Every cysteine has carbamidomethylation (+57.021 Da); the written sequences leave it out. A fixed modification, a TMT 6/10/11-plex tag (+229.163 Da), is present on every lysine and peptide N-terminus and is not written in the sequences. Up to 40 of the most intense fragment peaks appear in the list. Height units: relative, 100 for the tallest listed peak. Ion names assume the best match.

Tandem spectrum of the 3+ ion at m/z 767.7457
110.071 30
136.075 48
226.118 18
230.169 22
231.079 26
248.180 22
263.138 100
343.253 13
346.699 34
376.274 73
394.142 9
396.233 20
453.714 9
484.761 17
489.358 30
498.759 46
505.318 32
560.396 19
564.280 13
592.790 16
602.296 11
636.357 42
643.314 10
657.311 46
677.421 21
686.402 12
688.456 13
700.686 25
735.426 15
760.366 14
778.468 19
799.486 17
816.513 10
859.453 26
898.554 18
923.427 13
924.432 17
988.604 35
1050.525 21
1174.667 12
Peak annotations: {"y1 +K": 376.274, "y2 +I": 489.358, "y4 +GM": 677.421, "y5 +T": 778.468, "y7 +PL": 988.604, "y9 +GE": 1174.667, "b6": 859.453, "b7²⁺ +H": 498.759, "b8²⁺ +M": 564.280, "b9²⁺ +G": 592.790, "b10²⁺ +E": 657.311, "H immonium": 110.071, "whole tag": 230.169}
Peptide: MGVQVDHMGEPLTGMIK
Probability correct: 0.99
Intensity explained: 39% | Backbone bonds with an ion: 9 of 16 | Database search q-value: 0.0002 | From protein: DsrE family protein (DQK91_17405, A0A6P1ZGF1) | Order not shown by the fragments: M1-D6, P11-L12, G14-M15
Probably mixed in: LSQQLVM[+15.9949]TPQLQQAIK [z=3] - y3 560.396, b4 686.402, y4 688.456, b5 799.486, y5 816.513, b6 898.554

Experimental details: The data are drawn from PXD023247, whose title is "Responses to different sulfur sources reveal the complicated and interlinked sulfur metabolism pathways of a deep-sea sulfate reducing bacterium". Derived from Oceanidesulfovibrio marinus. The protease used was trypsin. Acquired on Q Exactive Plus with HCD.